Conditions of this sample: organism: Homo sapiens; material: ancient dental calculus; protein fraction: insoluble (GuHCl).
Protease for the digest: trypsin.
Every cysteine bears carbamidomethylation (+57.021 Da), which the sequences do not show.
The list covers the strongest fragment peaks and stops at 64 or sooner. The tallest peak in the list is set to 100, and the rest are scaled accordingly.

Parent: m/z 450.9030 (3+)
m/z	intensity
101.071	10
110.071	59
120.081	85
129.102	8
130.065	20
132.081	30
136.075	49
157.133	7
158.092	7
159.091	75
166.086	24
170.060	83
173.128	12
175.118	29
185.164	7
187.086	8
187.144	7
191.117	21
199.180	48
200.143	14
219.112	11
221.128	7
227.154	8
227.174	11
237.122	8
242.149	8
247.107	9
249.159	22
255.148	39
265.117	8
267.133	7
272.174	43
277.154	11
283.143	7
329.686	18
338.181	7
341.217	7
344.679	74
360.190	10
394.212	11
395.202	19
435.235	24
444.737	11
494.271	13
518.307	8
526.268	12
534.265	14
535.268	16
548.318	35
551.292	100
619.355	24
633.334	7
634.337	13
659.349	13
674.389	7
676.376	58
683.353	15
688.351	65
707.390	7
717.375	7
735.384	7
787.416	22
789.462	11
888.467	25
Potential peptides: {"WLYTVHGVGYR": 0.99}
Elemental formula: C65H91N17O15
Calculated monoisotopic mass: 1349.6881 Da
Precursor error: -0.7 ppm
Matched intensity: 49%
Cleavages seen: 9 of 10
Neutral mass: 1349.687 Da
Peak assignments: immonium H (110.071) | immonium Y (136.075) | y1-NH3 (158.092) | immonium W (159.091) | y1 (175.118) | internal YT-CO (237.122) | internal YT-H2O (247.107) | internal LY-CO (249.159) | internal YT (265.117) | a2 (272.174) | internal LY (277.154) | y2 (338.181) | y6++ (344.679) | y7++ (394.212) | y3 (395.202) | a3 (435.235) | y8++ (444.737) | y4 (494.271) | y9++ (526.268) | y5-NH3 (534.265) | y5 (551.292) | y6 (688.351) | y7 (787.416) | y8 (888.467)